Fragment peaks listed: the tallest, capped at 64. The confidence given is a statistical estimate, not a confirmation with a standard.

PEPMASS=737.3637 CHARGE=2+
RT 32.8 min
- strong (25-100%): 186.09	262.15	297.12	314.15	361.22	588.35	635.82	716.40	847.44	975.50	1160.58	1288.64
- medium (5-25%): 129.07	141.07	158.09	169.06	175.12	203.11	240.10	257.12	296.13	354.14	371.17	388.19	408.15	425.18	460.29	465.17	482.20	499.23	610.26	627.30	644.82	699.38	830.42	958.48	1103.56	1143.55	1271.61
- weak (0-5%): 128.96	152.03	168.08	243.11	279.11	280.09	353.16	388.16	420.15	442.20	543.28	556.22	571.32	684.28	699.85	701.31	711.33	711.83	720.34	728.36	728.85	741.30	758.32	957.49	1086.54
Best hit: GQQGQQMQQVVSR (prob. 0.99)
Elemental formula: C58H100N22O21S; Calculated monoisotopic mass: 1472.7154 Da; Precursor mass error: -1.7 ppm; Matched intensity: 87%; Bonds covered: 11 of 12; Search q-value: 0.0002; Observed mass: 1472.713 Da; Termini: one end was not made by the enzyme
Interpreted peaks: y10 (1160.58); y8 (975.50); y7 (847.44); b2 (186.09); y3 (361.22); y2 (262.15); y6 (716.40); y11 (1288.64); y5 (588.35); b3-NH3 (297.12); b3 (314.15); y11-H2O++ (635.82); y4 (460.29); b2-NH3 (169.06); y9 (1103.56); y11-NH3 (1271.61); y1 (175.12); y8-NH3 (958.48); y10-NH3 (1143.55); b4 (371.17); b4-NH3 (354.14); b5-NH3 (482.20); y6-NH3 (699.38); b5 (499.23); y11++ (644.82); b6-NH3 (610.26); a2 (158.09); int. QQ (257.12); b3-H2O (296.13); y7-NH3 (830.42); y12-H2O++ (699.85); prec-NH3++ (728.85); y9-NH3 (1086.54); b2-H2O (168.08); y9-H2O++ (543.28); int. QQM (388.16); b4-H2O (353.16); y8-H2O (957.49); prec-H2O++ (728.36); y5-NH3 (571.32); int. QQGQ (442.20); b7-NH3 (741.30); b7 (758.32)

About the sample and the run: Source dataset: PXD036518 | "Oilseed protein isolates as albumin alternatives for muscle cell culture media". Conditions of this sample: organism: Brassica napus; material: rapeseed protein isolate; extract: alkaline extraction, acid precipitation, soluble at pH 7.2, ultrafiltration 3 kDa. Protein digestion was performed with trypsin. Spectra were recorded on Orbitrap Exploris 480 using HCD fragmentation.